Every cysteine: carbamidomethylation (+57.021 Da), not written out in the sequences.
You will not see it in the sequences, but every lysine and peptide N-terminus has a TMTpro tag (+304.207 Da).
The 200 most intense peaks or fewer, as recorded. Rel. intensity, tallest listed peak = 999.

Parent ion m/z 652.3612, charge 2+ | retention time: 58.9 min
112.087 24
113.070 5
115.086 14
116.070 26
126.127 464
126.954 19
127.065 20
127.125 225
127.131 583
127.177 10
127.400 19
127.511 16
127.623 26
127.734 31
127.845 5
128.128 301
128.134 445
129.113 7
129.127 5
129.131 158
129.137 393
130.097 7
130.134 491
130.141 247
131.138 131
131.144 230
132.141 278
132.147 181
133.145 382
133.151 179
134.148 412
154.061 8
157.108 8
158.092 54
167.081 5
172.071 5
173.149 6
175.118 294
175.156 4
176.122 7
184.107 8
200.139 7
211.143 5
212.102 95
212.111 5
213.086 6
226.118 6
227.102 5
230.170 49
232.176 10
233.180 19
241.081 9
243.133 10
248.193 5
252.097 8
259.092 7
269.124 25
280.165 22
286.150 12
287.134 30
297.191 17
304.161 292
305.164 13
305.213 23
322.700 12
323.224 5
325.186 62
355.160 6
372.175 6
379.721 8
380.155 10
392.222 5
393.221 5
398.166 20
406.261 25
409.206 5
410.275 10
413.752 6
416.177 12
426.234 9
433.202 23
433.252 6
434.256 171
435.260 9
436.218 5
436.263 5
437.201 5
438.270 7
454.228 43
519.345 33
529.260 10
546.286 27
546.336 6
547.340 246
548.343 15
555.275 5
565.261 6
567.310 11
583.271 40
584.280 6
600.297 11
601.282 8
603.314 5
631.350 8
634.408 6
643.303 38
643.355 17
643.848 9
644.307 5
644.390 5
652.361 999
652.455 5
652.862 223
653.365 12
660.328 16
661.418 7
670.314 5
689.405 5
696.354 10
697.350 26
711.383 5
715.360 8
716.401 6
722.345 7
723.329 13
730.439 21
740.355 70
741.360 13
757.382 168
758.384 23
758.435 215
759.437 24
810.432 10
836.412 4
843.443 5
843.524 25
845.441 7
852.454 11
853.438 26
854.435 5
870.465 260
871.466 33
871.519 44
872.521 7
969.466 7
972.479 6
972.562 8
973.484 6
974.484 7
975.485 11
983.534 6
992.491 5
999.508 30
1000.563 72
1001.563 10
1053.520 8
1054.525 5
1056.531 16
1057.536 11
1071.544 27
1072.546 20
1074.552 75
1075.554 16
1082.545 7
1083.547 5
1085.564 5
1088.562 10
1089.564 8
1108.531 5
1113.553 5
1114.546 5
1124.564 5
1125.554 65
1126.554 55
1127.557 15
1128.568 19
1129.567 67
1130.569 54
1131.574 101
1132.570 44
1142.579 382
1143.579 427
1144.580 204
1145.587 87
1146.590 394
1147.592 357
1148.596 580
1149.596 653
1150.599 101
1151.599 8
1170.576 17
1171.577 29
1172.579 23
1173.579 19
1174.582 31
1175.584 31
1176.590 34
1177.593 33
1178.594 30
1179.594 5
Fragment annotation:
175.118  y1 +R
304.161  y2 +E
433.202  y3 +E
546.286  y4 +I
660.328  y5 +N
757.382  y6 +P
870.465  y7 +L
434.256  b1 +E
547.340  b2 +L
644.390  b3 +P
758.435  b4 +N
871.519  b5 +I
1000.563  b6 +E
157.108  y1-H2O
158.092  y1-NH3
286.150  y2-H2O
287.134  y2-NH3
416.177  y3-NH3
529.260  y4-NH3
643.303  y5-NH3
740.355  y6-NH3
852.454  y7-H2O
853.438  y7-NH3
983.534  b6-NH3
406.261  a1
519.345  a2
730.439  a4
843.524  a5
972.562  a6
643.355  precursor-H2O 2+
643.848  precursor-NH3 2+
652.361  precursor 2+
325.186  internal-LPN
372.175  internal-IEE
438.270  internal-LPNI
454.228  internal-PNIE
583.271  internal-PNIEE
112.087  imm(R-NH3)
129.113  imm(R)
305.213  whole tag
126.127  reporter
127.125  reporter
127.131  reporter
128.128  reporter
128.134  reporter
129.127  reporter
129.131  reporter
129.137  reporter
130.134  reporter
130.141  reporter
131.138  reporter
131.144  reporter
132.141  reporter
132.147  reporter
133.145  reporter
133.151  reporter
134.148  reporter
176.122  y1 iso1
305.164  y2 iso1
435.260  b1 iso1
436.263  b1 iso2
548.343  b2 iso1
584.280  internal-PNIEE iso1
644.307  y5-NH3 iso1
652.862  precursor 2+ iso1
653.365  precursor 2+ iso2
741.360  y6-NH3 iso1
758.384  y6 iso1
759.437  b4 iso1
854.435  y7-NH3 iso1
871.466  y7 iso1
872.521  b5 iso1
1001.563  b6 iso1
Shortlist:
#1 ELPNIEER: 99%
Mods: only the fixed ones
Elemental formula: C50[13C]7H95N13[15N]2O19
Calculated monoisotopic mass: 1302.7104 Da
Cleavages seen: 7 of 7
Precursor neutral mass: 1302.708 Da
Order not shown by the fragments: none

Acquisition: Organism(s): Homo sapiens. Enzyme: trypsin. Instrument used: Orbitrap Exploris 480. Fragmentation used: HCD.